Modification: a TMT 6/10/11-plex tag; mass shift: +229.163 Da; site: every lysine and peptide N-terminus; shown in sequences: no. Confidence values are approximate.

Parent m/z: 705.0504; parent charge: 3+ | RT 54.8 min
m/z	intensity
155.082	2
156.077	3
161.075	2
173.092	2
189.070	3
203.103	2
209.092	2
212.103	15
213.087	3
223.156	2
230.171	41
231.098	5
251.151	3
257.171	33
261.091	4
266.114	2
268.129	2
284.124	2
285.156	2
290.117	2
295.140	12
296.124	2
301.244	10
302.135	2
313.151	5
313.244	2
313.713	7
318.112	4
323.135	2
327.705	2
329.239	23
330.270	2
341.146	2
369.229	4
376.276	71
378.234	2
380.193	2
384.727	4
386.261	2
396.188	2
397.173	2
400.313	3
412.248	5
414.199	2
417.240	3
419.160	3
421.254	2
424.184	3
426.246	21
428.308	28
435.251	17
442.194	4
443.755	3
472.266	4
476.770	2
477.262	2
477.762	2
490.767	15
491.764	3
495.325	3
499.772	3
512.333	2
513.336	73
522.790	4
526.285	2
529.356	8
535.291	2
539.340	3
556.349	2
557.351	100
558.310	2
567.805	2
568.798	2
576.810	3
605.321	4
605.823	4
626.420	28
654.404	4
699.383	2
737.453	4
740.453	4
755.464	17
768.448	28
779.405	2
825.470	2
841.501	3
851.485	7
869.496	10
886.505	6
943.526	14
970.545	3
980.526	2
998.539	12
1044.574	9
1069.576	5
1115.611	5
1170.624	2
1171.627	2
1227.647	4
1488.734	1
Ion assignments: 376.28 y1+, 513.34 y2+, 257.17 y2++, 626.42 y3+, 313.71 y3++, 755.46 y4+, 378.23 y4++, 886.51 y5+, 443.76 y5++, 943.53 y6+, 472.27 y6++, 1044.57 y7+, 522.79 y7++, 1115.61 y8+, 558.31 y8++, 329.24 b1+, 428.31 b2+, 557.35 b3+, 654.40 b4+, 768.45 b5+, 869.50 b6+, 998.54 b7+, 1069.58 b8+, 1170.62 b9+, 1227.65 b10+, 495.33 y2-H2O+, 737.45 y4-H2O+, 369.23 y4-H2O++, 539.34 b3-H2O+, 851.49 b6-H2O+, 980.53 b7-H2O+, 301.24 a1+, 400.31 a2+, 529.36 a3+, 740.45 a5+, 841.50 a6+, 970.55 a7+, 699.38 precursor-NH3+++, 155.08 int. AT-H2O, 161.08 int. GM-CO, 173.09 int. AT, 189.07 int. GM, 203.10 int. TE-CO, 212.10 int. PN, 213.09 int. TE-H2O, 223.16 int. LH-CO, 231.10 int. TE, 251.15 int. LH, 261.09 int. ME, 284.12 int. TEA-H2O, 290.12 int. TGM, 295.14 int. PNT-H2O, 302.14 int. TEA, 313.15 int. PNT, 318.11 int. GME, 323.14 int. EPN-H2O, 341.15 int. EPN, 380.19 int. ELH, 419.16 int. TGME, 442.19 int. EPNT, 230.17 intact tag, 1171.63 b9+ 13C
Putative peptide: VVEPNTEATGMELHK - firm
Mods: only the fixed ones | Formula: C86[13C]8H155N21[15N]2O29S | Calculated monoisotopic mass: 2112.1291 Da | Explained intensity: 83% | Backbone bonds with an ion: 14 of 14 | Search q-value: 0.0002 | Precursor neutral mass: 2112.129 Da

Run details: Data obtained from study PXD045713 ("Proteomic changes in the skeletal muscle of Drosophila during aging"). The specimen is from Drosophila melanogaster. Sample conditions: run type: fraction series; strain: w1118; material: thorax (skeletal muscle), male; mixed conditions: age 1 week and 8 weeks; fraction: 12. Digestion of the proteins employed trypsin. The instrument was Orbitrap Fusion, and the fragmentation method was HCD.